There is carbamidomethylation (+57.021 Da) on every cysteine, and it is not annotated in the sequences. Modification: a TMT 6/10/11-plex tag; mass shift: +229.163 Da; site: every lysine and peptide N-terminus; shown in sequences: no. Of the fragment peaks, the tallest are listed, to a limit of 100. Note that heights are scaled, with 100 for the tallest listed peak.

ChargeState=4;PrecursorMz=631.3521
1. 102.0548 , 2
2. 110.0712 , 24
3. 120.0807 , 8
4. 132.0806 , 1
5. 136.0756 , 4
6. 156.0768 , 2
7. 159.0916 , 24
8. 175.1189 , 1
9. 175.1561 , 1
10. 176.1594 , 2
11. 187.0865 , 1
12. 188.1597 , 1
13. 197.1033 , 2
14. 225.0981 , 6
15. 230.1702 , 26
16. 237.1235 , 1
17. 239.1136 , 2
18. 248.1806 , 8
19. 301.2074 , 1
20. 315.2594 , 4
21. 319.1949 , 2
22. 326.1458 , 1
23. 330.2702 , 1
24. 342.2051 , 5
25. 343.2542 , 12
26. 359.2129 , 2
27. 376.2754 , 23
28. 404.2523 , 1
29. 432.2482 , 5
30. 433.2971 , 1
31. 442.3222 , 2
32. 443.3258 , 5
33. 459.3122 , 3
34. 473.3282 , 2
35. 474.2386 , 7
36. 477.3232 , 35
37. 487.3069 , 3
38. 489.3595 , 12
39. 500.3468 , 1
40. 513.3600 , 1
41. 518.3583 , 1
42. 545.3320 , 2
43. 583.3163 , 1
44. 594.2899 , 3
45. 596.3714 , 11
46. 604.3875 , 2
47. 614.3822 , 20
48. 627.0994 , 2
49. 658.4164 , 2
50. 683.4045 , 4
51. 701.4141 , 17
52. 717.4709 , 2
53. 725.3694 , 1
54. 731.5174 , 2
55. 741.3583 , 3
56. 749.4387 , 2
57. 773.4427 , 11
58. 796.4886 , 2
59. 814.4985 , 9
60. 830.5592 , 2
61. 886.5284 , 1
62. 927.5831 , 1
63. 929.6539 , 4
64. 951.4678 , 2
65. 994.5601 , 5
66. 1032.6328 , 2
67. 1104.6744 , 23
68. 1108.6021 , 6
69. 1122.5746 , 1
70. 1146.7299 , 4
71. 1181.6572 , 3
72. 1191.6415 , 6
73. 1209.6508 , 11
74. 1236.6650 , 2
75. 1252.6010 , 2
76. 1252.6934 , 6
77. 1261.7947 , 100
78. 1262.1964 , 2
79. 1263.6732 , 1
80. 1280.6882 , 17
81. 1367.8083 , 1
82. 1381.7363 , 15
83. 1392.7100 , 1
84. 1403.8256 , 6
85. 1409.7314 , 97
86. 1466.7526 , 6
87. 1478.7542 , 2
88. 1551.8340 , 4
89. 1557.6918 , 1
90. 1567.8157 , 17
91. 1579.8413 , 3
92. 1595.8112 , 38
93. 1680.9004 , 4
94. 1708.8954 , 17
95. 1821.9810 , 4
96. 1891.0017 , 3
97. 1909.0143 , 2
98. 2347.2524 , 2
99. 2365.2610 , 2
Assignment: EDYKNTAEWLLSHTK (confident, 99%)
Chemical formula: C106[13C]12H183N24[15N]3O33; Intensity explained: 63%; Cleavages seen: 13 of 14; Stretches of unproven order: Y3-K4
Annotated peaks: imm. E = 102.0548; imm. H = 110.0712; imm. Y = 136.0756; imm. W = 159.0916; internal SH-CO = 197.1033; internal SH = 225.0981; tag ion = 230.1702; internal HT = 239.1136; internal SHT = 326.1458; y4-H2O^2 = 342.2051; b1 = 359.2129; y1 = 376.2754; y2-H2O = 459.3122; b2 = 474.2386; y2 = 477.3232; y3-H2O = 596.3714; y3 = 614.3822; precursor-NH3^4 = 627.0994; y4-H2O = 683.4045; y4 = 701.4141; y5-H2O = 796.4886; y5 = 814.4985; y6 = 927.5831; b4 = 994.5601; b5 = 1108.6021; a6 = 1181.6572; b6-H2O = 1191.6415; b6 = 1209.6508; a7 = 1252.6934; b7-NH3 = 1263.6732; b7 = 1280.6882; a8 = 1381.7363; b8-NH3 = 1392.7100; b8 = 1409.7314; a9 = 1567.8157; b9 = 1595.8112; a10 = 1680.9004; b10 = 1708.8954; b11 = 1821.9810; b12-H2O = 1891.0017; b12 = 1909.0143

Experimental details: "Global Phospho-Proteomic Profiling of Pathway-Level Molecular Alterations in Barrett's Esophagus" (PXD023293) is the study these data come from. The sample was taken from Homo sapiens. Experimental condition: material: esophageal biopsy; multiplexed: Barrett's esophagus, paired adjacent normal and non-Barrett's control biopsies. Digest: trypsin. Instrument of acquisition: Q Exactive HF-X. Charge deconvolution was applied to those fragments whose charge was readable.